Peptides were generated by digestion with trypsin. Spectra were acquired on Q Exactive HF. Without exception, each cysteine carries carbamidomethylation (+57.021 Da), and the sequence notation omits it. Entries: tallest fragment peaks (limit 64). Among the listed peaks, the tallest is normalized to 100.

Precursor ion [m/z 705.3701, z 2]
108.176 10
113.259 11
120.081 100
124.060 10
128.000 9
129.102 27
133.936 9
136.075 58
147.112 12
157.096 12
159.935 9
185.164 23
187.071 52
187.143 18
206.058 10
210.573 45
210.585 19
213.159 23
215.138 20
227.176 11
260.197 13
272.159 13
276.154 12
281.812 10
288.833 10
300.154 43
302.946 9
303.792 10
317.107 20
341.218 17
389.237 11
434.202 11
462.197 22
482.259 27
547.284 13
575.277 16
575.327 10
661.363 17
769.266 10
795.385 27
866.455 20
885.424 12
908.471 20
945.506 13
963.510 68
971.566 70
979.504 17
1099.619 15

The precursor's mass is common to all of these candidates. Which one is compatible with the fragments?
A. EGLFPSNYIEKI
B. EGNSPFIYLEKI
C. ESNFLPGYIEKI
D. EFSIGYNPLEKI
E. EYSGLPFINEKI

A, i.e. EGLFPSNYIEKI.

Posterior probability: 99%
Labelled peaks: 260.20: y2, 389.24: y3, 866.46: y7, 963.51: y8, 482.26: y8++, 187.07: b2, 300.15: b3, 945.51: y8-H2O, 547.28: y9-NH3++, 272.16: a3, 462.20: internal PSNY, 575.28: internal PSNYI, 120.08: Imm-F, 136.08: Imm-Y